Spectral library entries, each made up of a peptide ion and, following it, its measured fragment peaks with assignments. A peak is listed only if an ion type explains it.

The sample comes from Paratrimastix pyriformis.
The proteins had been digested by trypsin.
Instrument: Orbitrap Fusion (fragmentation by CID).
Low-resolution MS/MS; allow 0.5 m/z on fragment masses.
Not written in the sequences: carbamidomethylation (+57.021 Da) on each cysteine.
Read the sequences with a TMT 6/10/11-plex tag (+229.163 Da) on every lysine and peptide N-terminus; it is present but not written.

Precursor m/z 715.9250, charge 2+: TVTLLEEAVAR
229.17 56 y2-NH3
303.24 139 a1
331.30 332 b1
402.36 85 a2
412.31 80 b2-H2O
416.31 482 y4
430.33 280 b2
513.20 76 b3-H2O
527.24 59 y5-H2O
531.24 310 b3
545.25 566 y5
546.21 47 y5 M+1
616.39 46 a4
626.32 148 b4-H2O
644.37 498 b4
674.26 227 y6
706.88 999 parent-H2O++
757.44 574 b5
787.35 340 y7
858.57 48 a6
886.47 719 b6
900.51 273 y8
987.63 59 a7
1001.68 746 y9
1015.62 612 b7
1086.64 409 b8
1100.71 546 y10
1185.71 282 b9
1238.77 59 b10-H2O
1256.76 231 b10
Probability: 99%

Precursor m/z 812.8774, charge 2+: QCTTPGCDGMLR
271.27 29 y2-NH3
330.32 65 a1
358.21 165 b1
459.24 45 y4-NH3
476.22 999 y4
477.34 81 y4 M+1
490.21 50 a2
518.24 125 b2
573.29 20 y5-H2O
591.29 80 y5 or a3
601.24 21 b3-H2O
619.25 170 b3
692.43 78 a4
702.35 78 b4-H2O
720.38 547 b4
804.13 297 parent-H2O++
874.46 28 b6
905.40 540 y8
1006.39 142 y9
1034.52 37 b7
1107.55 134 y10
1149.54 986 b8
1150.46 127 b8 M+1
1206.63 62 b9
1267.58 263 y11
1268.55 25 y11 M+1
1319.64 20 b10-H2O
1337.71 104 b10
1422.71 31 a11
1450.80 128 b11
Probability: 99%

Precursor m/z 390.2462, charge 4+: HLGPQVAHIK
184.28 35 b1++
240.86 110 b2++
245.43 101 y2++
269.38 400 b3++
313.96 146 y3++
339.39 33 a1
341.50 923 y7+++
357.51 289 b8+++
360.48 181 y8+++
367.37 647 b1
368.30 109 b1 M+1
376.32 474 y1
377.36 104 y1 M+1
382.02 187 b5++
399.04 102 y5++
431.53 237 b6++
462.86 69 y6++
467.14 340 b7++
480.34 92 b2
481.29 21 b2 M+1
489.39 273 y2
490.40 76 y2 M+1
511.65 999 y7++
535.62 464 b8++
537.28 223 b3
538.30 73 b3 M+1
540.14 543 y8++
596.65 41 y9++
626.35 51 y3
627.54 25 y3 M+1
697.40 25 y4
932.47 28 b7
933.53 21 b7 M+1
Probability: 99%